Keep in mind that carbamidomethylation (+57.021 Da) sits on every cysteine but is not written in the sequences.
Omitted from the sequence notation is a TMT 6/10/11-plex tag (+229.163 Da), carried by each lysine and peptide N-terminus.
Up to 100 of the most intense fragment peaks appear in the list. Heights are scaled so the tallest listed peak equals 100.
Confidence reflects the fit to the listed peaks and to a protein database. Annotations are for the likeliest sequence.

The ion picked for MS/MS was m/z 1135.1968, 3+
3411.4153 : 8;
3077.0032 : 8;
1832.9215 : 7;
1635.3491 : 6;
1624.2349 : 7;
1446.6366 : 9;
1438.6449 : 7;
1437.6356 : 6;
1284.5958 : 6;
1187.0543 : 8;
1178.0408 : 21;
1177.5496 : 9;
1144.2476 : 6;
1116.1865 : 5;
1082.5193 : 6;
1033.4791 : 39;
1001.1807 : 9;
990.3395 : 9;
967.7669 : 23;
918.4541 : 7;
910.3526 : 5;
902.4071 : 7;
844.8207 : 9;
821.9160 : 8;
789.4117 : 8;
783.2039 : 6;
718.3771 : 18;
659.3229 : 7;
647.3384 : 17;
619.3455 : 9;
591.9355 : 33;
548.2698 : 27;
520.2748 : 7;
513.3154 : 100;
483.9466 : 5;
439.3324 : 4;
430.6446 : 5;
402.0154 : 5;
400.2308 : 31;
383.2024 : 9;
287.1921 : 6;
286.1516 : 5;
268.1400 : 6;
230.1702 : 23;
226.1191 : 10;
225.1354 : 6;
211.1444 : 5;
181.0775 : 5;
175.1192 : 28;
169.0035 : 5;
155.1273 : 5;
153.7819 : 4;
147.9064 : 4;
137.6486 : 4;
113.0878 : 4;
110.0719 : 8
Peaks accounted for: 175.1192 -> y1; 400.2308 -> y3; 513.3154 -> y4; 902.4071 -> y7; 287.1921 -> b1; 548.2698 -> b3; 647.3384 -> b4; 718.3771 -> b5; 789.4117 -> b6; 918.4541 -> b7; 1033.4791 -> b8; 659.3229 -> b10++; 286.1516 -> y2-NH3; 383.2024 -> y3-NH3; 1177.5496 -> y19-NH3++; 1437.6356 -> b23-NH3++; 520.2748 -> a3; 619.3455 -> a4; 211.1444 -> int(PI); 226.1191 -> int(PQ); 110.0719 -> imm. H; 230.1702 -> intact tag
ID: GTCVAAEDQRPINYCETGLHNCDIPQR
Confidence: 90%
Close rivals: none in contention
Error: -0.6 ppm
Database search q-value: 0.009
Taxon: Mus musculus
Order taken from the database: T2-C3, Q9-R10, P11-H20, N21-D23, P25-Q26

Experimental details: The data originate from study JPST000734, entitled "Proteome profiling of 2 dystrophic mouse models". The sample analysed here came from Mus musculus. Conditions of this sample: strain: C57BL/6 background; material: tibialis anterior muscle; health: mixed: healthy and Duchenne muscular dystrophy models; time: 16 weeks of age; multiplexed genotypes: wild type, mdx, mdx52 (3 mice each); fraction: IEF fraction 61. Proteolysis was carried out with trypsin. These are HCD spectra acquired on Q Exactive.